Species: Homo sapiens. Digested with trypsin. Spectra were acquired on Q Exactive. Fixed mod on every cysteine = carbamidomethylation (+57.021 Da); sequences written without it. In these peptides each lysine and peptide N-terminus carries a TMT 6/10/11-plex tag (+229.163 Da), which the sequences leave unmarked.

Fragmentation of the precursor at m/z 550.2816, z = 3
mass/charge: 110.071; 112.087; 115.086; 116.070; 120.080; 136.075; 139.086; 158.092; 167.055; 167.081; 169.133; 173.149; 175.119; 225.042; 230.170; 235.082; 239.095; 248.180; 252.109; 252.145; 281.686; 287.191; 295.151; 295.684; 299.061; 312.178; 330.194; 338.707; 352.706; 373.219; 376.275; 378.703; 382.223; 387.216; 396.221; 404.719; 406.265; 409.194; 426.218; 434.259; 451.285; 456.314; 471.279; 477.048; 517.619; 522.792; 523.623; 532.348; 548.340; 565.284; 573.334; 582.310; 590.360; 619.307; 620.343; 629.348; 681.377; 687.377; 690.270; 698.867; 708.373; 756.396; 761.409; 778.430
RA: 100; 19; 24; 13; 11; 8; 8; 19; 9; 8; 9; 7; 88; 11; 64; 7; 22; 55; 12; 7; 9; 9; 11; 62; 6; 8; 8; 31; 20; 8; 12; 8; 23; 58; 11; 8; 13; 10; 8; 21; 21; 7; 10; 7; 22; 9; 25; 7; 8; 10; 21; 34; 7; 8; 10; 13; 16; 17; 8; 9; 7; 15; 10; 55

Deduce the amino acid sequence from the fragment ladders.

Precursor: m/z 550.2816; charge: 3+; neutral mass: 1647.823 Da.

Start at 19.018 (water plus a proton) and follow the y series from the C-terminus:
y1 175.119: +156.101 = R
y2 312.178: +137.059 = H
y3 426.218: +114.040 = N
y(n) 582.310: +156.092 = a gap that fits R, or G + V (order open)
y(n) 681.377: +99.067 = V
y(n) 778.430: +97.053 = P
Last y -> MH+ (whole peptide): 870.40 = a gap, left open

b ions: N-terminus first, starting mass one proton (1.007):
b1 287.191: +286.184 = G with the terminal +229.16
b2 434.259: +147.068 = F
b3 590.360: +156.101 = R

Across the two ladders, b 590.360 to the complement of y 778.430: 281.05 = a gap, left open

These singly charged ions give only part of the sequence: GFR[281.05]PV[156.092]NHR.

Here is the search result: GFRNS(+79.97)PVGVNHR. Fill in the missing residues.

281.05: NS(+79.97), 281.041 by calculation
156.092: GV, 156.090 by calculation
Total: 1647.820 Da calculated, 1647.823 Da from the precursor.

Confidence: 99%
Peaks accounted for: 175.119 y1, 312.178 y2, 426.218 y3, 582.310 y5, 681.377 y6, 778.430 y7, 287.191 b1, 434.259 b2, 590.360 b3, 295.684 b3++, 352.706 b4++, 158.092 y1-NH3, 295.151 y2-NH3, 409.194 y3-NH3, 565.284 y5-NH3, 761.409 y7-NH3, 573.334 b3-NH3, 687.377 b4-NH3, 387.216 b5-H3PO4++, 620.343 b10-H3PO4++, 406.265 a2, 517.619 parent-H3PO4+++, 252.109 internal NH, 110.071 immonium H, 112.087 immonium R-NH3, 120.080 immonium F, 230.170 cleaved tag